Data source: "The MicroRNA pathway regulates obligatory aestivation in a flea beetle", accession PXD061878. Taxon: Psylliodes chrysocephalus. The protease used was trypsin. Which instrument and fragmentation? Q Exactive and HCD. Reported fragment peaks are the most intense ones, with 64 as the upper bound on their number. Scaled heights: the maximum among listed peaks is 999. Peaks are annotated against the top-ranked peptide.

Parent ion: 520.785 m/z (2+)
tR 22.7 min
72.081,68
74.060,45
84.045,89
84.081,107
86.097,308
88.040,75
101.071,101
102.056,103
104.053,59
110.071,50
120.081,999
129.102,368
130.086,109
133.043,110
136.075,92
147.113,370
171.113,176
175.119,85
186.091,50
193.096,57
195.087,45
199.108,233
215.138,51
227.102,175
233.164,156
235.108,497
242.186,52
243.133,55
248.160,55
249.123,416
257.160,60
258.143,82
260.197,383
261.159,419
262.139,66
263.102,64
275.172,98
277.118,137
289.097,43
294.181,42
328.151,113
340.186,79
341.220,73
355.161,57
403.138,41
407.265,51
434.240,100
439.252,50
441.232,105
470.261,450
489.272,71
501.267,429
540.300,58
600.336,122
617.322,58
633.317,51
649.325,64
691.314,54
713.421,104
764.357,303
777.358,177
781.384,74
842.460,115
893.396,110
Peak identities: immonium V (72.081), a1 (74.060), immonium E-H2O (84.045), immonium K-NH3 (84.081), immonium L/I (86.097), immonium Q (101.071), immonium E (102.056), y1-H2O (129.102), y1-NH3 (130.086), y1 (147.113), a2 (171.113), b2 (199.108), y2-H2O (257.160), y2-NH3 (258.143), y2 (275.172), b3 (328.151), int. PEL (340.186), int. PEQ (355.161), int. PELV (439.252), b4 (441.232), y8++ (470.261), y4 (501.267), b5 (540.300), y5 (600.336), y6 (713.421), y7 (842.460)
Likeliest peptide: TPELVPEQK
Confidence: 99%
Mods: none; Bond coverage: 7 of 8; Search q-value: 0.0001; Organism: Psylliodes chrysocephalus; Stretches of unproven order: P6-E7